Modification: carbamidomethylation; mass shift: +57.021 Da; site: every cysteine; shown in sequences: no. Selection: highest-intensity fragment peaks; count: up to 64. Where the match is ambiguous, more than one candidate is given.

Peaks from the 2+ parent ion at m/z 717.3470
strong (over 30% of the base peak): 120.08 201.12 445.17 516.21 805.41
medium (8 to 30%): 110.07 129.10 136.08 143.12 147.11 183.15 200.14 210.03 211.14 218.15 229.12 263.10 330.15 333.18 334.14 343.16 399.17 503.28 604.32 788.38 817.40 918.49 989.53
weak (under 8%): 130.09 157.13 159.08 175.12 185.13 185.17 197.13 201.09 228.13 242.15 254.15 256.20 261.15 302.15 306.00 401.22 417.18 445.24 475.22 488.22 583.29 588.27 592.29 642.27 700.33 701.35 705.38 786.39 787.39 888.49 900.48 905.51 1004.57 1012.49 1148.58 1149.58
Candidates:
1. (pyro)-QAFDAISNTGIDAK, 0.99
Molecular formula: C62H96N16O23
Theoretical neutral mass: 1432.6834 Da
Precursor error: -2.8 ppm
Intensity explained: 73%
Bond coverage: 9 of 13
Source protein: Stage 0 sporulation protein,DNA-binding protein Spo0J-like (CD630_36730, Q181S5)
Position in protein: 229-242
Observed mass: 1432.679 Da
Peak labels: {"imm(F)": 120.08, "y1-H2O": 129.10, "y1-NH3": 130.09, "y1": 147.11, "int AI-CO": 157.13, "int TG": 159.08, "int AI": 185.13, "y2-H2O": 200.14, "y2-NH3": 201.12, "y2": 218.15, "int ID": 229.12, "int FD": 263.10, "a3": 302.15, "b3": 330.15, "y3": 333.18, "int AFD": 334.14, "a4": 417.18, "b4": 445.17, "a5": 488.22, "y5": 503.28, "b5": 516.21, "y6": 604.32, "y7-NH3": 701.35, "y8-H2O": 787.39, "y8-NH3": 788.38, "y8": 805.41, "y9-H2O": 900.48, "y9": 918.49, "y10": 989.53}

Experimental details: organism=Clostridioides difficile 630. Experimental condition: strain: 630; material: spores; extract: total spore proteins, urea 8 M. Enzyme used for proteolysis: trypsin. Peptides were fragmented with HCD and the spectra were recorded on Q Exactive HF.